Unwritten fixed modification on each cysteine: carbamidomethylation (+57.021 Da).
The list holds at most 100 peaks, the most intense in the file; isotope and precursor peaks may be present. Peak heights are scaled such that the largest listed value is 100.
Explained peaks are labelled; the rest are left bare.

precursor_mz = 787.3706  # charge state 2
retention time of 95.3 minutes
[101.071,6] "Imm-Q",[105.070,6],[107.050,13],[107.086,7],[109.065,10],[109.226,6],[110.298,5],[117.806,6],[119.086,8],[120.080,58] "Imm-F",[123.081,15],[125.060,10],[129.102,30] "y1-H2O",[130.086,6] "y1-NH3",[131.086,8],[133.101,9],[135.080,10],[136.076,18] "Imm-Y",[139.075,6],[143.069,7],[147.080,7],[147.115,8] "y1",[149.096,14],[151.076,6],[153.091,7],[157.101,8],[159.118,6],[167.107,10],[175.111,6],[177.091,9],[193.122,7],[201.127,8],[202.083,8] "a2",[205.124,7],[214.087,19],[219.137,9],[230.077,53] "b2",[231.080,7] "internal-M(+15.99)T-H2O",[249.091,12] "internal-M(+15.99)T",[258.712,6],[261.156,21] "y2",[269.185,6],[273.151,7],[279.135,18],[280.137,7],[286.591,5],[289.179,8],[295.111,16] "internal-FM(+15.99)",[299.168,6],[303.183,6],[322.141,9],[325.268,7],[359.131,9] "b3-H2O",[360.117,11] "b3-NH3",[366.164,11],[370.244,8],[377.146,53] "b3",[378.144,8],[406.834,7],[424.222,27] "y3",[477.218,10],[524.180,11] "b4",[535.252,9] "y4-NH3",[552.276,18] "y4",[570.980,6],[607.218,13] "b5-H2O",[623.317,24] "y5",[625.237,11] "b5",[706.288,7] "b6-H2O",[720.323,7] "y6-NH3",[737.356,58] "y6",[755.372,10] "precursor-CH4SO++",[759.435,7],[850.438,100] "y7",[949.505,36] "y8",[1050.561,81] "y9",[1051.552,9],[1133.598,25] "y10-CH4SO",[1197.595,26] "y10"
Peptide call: NDFM(+15.99)TVLNAQYNK 0.99
Modified residues: oxidation on M4; Chemical formula: C68H104N18O23S; Precursor error: +1.5 ppm; Cleavages seen: 11 of 12; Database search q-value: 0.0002; Precursor neutral mass: 1572.727 Da

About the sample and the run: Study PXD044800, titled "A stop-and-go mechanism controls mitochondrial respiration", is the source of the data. Species of origin: Saccharomyces cerevisiae. The sample: material: mitochondria. Protease: trypsin. For these measurements the instrument was Orbitrap Exploris 480.